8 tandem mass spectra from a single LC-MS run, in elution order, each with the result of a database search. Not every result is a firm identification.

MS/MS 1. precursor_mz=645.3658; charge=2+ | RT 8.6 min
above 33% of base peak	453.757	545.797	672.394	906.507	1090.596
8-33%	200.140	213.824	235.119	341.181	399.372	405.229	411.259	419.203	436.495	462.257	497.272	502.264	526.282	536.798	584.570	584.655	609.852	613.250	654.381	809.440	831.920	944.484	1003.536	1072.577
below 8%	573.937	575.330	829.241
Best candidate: AKPSPHPIK[+72.0211]DK, 0.60; else AKPSPHPIKDK[+72.0211], 0.10; else something else, 0.30
The fragments leave the site open.
What each peak is, taking the likeliest candidate: 672.394 (y5), 545.797 (y9^2+), 1090.596 (y9), 906.507 (y7), 453.757 (y7^2+), 235.119 (int PH), 419.203 (int PSPH), 200.140 (b2), 497.272 (y8^2+), 462.257 (y3), 411.259 (int PIK[+72.0211]), 536.798 (y9-H2O^2+), 1072.577 (y9-H2O), 654.381 (y5-H2O), 405.229 (y6^2+), 609.852 (y10^2+)

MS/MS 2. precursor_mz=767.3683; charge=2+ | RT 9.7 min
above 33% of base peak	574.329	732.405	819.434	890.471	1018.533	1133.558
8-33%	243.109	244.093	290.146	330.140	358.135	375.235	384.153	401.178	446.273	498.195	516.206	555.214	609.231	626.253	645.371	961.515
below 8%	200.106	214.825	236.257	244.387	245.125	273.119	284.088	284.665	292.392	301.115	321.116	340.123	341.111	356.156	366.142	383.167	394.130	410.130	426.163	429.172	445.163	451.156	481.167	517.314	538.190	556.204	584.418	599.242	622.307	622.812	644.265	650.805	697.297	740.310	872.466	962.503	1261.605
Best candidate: ASGGQDGAASSAGAAK[+72.0211]R, 0.75; else something else, 0.25
What each peak is: 890.471 (y9), 819.434 (y8), 1018.533 (y11), 1133.558 (y12), 732.405 (y7), 574.329 (y5), 645.371 (y6), 961.515 (y10), 446.273 (y3), 358.135 (int GGQD), 243.109 (int GGQ), 555.214 (b7-H2O), 626.253 (b8-H2O), 375.235 (y2), 330.140 (int SGGQ), 244.093 (int QD), 401.178 (b5), 384.153 (b5-NH3), 498.195 (b6-H2O), 516.206 (b6), 644.265 (b8), 301.115 (int GQD), 383.167 (b5-H2O), 273.119 (b4), 556.204 (b7-NH3), 517.314 (y4), 245.125 (a4), 622.812 (y13-H2O^2+ iso1), 622.307 (y13-H2O^2+), 650.805 (y14-H2O^2+), 1261.605 (y13), 872.466 (y9-H2O), 697.297 (b9-H2O)

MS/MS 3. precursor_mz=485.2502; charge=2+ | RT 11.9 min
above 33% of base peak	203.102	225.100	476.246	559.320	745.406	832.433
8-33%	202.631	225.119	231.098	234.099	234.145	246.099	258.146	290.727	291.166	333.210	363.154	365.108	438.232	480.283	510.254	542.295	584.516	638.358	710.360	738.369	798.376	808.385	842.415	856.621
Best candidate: HSWPK[+72.0211]SR, 0.90
What each peak is: 832.433 (y6), 559.320 (y4), 745.406 (y5), 225.100 (b2), 476.246 (prec-H2O^2+), 542.295 (y4-NH3)

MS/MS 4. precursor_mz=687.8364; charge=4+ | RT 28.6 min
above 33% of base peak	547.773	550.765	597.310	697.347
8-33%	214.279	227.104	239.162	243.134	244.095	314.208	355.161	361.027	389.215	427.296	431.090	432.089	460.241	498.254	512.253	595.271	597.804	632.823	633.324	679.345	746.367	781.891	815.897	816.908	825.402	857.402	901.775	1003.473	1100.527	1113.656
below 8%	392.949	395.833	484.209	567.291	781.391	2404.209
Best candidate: SRPK[+72.0211]SGGSGHAVAEPASPEQELDQNK, 0.25; else something else, 0.75
What each peak is: 697.347 (b14^2+), 547.773 (b11^2+), 597.310 (b12^2+), 550.765 (y9^2+), 512.253 (b10^2+), 632.823 (b13^2+), 746.367 (y6), 1003.473 (y8), 781.891 (b16^2+ iso1), 355.161 (int PEQ), 1100.527 (y9), 227.104 (int EP), 857.402 (y7-NH3), 815.897 (b17-H2O^2+), 389.215 (y3), 244.095 (int DQ), 243.134 (int EL), 781.391 (b16^2+)

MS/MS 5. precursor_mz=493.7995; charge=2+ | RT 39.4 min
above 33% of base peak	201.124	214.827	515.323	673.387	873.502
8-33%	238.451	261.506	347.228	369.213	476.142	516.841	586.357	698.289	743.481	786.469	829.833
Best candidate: ISLSAPAK[+72.0211]K, 0.85; else ISLSAPAKK[+72.0211], 0.05
The fragments leave the site open.
What each peak is, taking the likeliest candidate: 515.323 (y4), 673.387 (y6), 201.124 (b2), 873.502 (y8), 347.228 (y2), 586.357 (y5), 369.213 (int PAK[+72.0211]), 786.469 (y7)

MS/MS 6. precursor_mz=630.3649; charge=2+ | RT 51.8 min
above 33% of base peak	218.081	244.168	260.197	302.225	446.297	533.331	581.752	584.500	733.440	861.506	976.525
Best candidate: ALVDQK[+72.0211]SSVIK, 0.90
What each peak is: 976.525 (y8), 533.331 (y5), 861.506 (y7), 733.440 (y6), 260.197 (y2), 446.297 (y4)

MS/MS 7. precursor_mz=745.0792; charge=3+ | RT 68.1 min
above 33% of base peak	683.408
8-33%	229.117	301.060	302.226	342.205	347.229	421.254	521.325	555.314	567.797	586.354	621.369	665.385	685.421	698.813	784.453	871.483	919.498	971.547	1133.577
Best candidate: LGLHVTPSNVDQVSTPPAAK[+72.0211]K isolated at M+2, 0.40; else something else, 0.60
What each peak is: 683.408 (y6), 621.369 (b6), 871.483 (y8), 919.498 (b9), 1133.577 (b11), 784.453 (y7), 347.229 (y2), 342.205 (y6^2+), 586.354 (y5), 421.254 (b4)

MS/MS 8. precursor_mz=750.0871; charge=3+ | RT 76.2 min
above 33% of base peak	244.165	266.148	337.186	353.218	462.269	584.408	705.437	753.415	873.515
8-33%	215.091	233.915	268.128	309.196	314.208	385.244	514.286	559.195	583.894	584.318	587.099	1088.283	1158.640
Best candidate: LK[+72.0211]AEPAAPPAAPSTPAPPPAVPK isolated at M+1, 0.40; else something else, 0.60
What each peak is: 753.415 (b7), 337.186 (int PAAP), 462.269 (int PPPAV), 244.165 (y2), 873.515 (y9), 266.148 (int APP), 353.218 (y7^2+), 514.286 (b4), 314.208 (b2), 385.244 (b3)

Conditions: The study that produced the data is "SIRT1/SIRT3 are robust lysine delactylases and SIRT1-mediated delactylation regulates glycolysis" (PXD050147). The sample was obtained from Homo sapiens. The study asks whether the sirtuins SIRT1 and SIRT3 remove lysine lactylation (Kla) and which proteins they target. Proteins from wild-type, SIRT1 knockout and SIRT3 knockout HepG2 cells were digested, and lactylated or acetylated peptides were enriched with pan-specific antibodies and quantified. Sample details: strain: HepG2; material: cells; health: hepatoblastoma; genotype: SIRT1 knockout; extract: lysine lactylation peptide enrichment (pan anti-Kla). Cleaved with trypsin. The peptide ions were fragmented by HCD; the mass spectrometer was Q Exactive HF.